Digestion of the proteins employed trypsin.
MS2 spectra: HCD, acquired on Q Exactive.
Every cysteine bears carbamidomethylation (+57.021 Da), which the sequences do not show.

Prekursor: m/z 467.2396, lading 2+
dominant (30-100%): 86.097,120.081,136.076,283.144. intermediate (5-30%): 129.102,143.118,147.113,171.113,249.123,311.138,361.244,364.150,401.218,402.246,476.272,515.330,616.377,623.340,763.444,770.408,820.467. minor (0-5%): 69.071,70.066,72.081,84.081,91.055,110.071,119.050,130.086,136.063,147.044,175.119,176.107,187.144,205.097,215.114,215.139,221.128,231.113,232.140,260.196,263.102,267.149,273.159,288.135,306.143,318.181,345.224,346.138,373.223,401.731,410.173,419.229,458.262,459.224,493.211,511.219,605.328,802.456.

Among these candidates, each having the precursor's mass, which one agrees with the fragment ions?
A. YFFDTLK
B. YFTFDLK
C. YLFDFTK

A: YFFDTLK. Matched ions (b and y): 7 for A, 5 for B and 2 for C.

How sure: 99%
Marked peaks:
- 84.081: imm(K-NH3)
- 86.097: imm(L/I)
- 120.081: imm(F)
- 129.102: y1-H2O
- 130.086: y1-NH3
- 136.076: imm(Y)
- 147.113: y1
- 187.144: TL-CO internal
- 215.139: TL internal
- 260.196: y2
- 263.102: FD internal
- 283.144: a2
- 311.138: b2
- 346.138: FDT-H2O internal
- 361.244: y3
- 364.150: FDT internal
- 410.173: FFD internal
- 458.262: y4-H2O
- 476.272: y4
- 511.219: FFDT internal
- 605.328: y5-H2O
- 623.340: y5
- 770.408: y6